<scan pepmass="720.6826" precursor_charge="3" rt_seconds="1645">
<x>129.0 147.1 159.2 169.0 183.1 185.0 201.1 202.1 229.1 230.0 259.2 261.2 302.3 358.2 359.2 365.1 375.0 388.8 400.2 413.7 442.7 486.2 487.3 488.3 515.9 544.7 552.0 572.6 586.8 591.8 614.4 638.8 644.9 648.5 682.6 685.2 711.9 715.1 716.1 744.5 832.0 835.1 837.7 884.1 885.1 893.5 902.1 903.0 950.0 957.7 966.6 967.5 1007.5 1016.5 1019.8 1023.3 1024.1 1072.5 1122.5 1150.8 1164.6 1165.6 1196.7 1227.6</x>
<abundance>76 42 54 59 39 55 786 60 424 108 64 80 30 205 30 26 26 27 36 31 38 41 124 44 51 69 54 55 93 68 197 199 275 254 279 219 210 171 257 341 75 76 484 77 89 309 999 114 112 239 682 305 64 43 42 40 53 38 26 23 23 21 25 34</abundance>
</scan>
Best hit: DLEEWNQRQSEQVEKNK
How sure: 0.99
PTMs: none; Mass error: +0.8 ppm; Intensity explained: 64%; Species: Mus musculus; Neutral mass: 2159.026 Da
Fragment matches: 129.0 y1-H2O, 147.1 y1, 159.2 immonium W, 201.1 a2, 229.1 b2, 261.2 y2, 358.2 b3, 359.2 b3 13C, 487.3 b4, 488.3 b4 13C, 614.4 y10-H2O^2, 638.8 y15-H2O^3, 644.9 y15^3, 682.6 y16^3, 715.1 p-H2O^3, 744.5 y12^2, 837.7 y13^2, 902.1 y14^2, 957.7 y15-H2O^2, 966.6 y15^2, 1007.5 b16^2, 1023.3 y16^2, 1072.5 y9-NH3, 1227.6 y10-H2O

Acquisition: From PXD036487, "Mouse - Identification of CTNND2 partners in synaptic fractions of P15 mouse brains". The sample comes from Mus musculus. The sample: strain: Swiss; material: brain synaptic membrane fraction; time: postnatal day 15. The peptides result from digestion with trypsin. Setup: Orbitrap Fusion, HCD. Fragments were measured at unit resolution, so match them within 0.5 m/z.